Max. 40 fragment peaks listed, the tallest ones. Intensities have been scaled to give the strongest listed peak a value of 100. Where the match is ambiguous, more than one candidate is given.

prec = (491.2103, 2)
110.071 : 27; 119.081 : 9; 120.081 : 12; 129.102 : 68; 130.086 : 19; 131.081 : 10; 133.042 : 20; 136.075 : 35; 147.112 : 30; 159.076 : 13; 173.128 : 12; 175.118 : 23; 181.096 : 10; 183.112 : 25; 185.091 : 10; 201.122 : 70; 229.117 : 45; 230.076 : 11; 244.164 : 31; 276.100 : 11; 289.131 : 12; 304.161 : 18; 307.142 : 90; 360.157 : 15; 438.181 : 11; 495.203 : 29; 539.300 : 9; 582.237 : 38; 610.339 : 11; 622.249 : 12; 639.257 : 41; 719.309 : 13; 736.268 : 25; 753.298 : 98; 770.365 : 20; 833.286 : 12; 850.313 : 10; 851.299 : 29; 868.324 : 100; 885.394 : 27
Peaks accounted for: y1-H2O = 129.102, y1-NH3 = 130.086, immonium C(cam) = 133.042, y1 = 147.112, a2 = 201.122, b2 = 229.117, DN internal = 230.076, SGM internal = 276.100, y2-H2O = 289.131, y2 = 307.142, y3 = 438.181, y4 = 495.203, y5 = 582.237, y6 = 639.257, y7-NH3 = 736.268, y7 = 753.298, y8-H2O = 850.313, y8-NH3 = 851.299, y8 = 868.324
Match: IDNGSGMC[+57.0215]K (low) / LDNGSGMC[+57.0215]K (low)
Measured neutral mass: 980.406 Da

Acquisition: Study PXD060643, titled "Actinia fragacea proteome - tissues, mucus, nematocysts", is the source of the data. This one is from Actinia fragacea. Experimental condition: extract: SDT buffer protein extract, trypsin digest. Protease: trypsin. Instrument | Q Exactive HF.